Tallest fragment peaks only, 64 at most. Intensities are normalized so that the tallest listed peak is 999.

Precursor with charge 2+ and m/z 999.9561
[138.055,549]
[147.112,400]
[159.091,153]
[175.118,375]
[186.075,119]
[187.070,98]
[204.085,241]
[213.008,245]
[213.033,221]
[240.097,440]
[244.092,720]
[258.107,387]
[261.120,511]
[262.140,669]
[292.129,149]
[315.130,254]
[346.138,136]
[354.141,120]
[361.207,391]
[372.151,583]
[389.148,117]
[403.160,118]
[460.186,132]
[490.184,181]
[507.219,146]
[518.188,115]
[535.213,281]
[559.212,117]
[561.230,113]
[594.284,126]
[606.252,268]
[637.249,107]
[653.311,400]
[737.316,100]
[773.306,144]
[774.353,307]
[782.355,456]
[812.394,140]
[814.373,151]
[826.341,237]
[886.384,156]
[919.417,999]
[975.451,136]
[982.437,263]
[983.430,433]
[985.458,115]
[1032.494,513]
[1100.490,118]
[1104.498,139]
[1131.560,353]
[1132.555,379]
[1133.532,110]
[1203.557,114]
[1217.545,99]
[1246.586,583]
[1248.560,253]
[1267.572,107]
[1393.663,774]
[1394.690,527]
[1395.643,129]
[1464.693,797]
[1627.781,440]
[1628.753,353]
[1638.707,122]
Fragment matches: 147.112 is y1; 262.140 is y2; 361.207 is y3; 653.311 is y5; 782.355 is y6; 919.417 is y7; 1032.494 is y8; 1131.560 is y9; 1246.586 is y10; 1393.663 is y11; 1464.693 is y12; 1627.781 is y13; 814.373 is y13(2+); 244.092 is b3; 372.151 is b4; 535.213 is b5; 606.252 is b6; 1217.545 is b11; 1638.707 is b14; 354.141 is b4-H2O; 518.188 is b5-NH3; 507.219 is a5; 187.070 is int(GE); 240.097 is int(EQ-H2O); 258.107 is int(EQ); 292.129 is int(QY); 315.130 is int(GEQ); 559.212 is int(HEYE); 1132.555 is y9 13C
Sequence: GGEQYAFDVIHEYEVDK, probability 99%
Mods: none | Calculated monoisotopic mass: 1997.9007 Da | Precursor mass error: -1.5 ppm | Share of listed intensity explained: 60% | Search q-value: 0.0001 | Species: Dreissena polymorpha | Precursor neutral mass: 1997.898 Da | Order taken from the database: G1-E3, Y13-E14

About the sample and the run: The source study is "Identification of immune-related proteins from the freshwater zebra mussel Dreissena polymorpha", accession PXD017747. The biological material was derived from Dreissena polymorpha. Enzyme used for proteolysis: trypsin. MS used: Q Exactive HF.